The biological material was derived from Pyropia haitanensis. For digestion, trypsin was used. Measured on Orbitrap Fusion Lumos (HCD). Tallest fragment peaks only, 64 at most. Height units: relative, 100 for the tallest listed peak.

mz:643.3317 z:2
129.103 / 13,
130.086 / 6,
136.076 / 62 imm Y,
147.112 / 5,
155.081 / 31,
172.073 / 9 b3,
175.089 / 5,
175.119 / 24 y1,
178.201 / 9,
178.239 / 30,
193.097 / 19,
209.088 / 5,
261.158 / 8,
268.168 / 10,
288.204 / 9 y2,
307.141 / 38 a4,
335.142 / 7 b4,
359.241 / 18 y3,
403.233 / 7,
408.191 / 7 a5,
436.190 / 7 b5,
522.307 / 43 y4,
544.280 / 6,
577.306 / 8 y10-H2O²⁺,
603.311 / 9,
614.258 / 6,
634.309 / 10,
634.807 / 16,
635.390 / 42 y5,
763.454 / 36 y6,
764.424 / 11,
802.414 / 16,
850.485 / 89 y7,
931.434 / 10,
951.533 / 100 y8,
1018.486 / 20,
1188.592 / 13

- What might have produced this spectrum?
  GGGYTSQIYAIR
Confidence: 99%

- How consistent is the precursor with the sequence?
  The error is +2.0 ppm relative to the theoretical m/z of 643.3304.

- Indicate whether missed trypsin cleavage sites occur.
  Zero missed sites.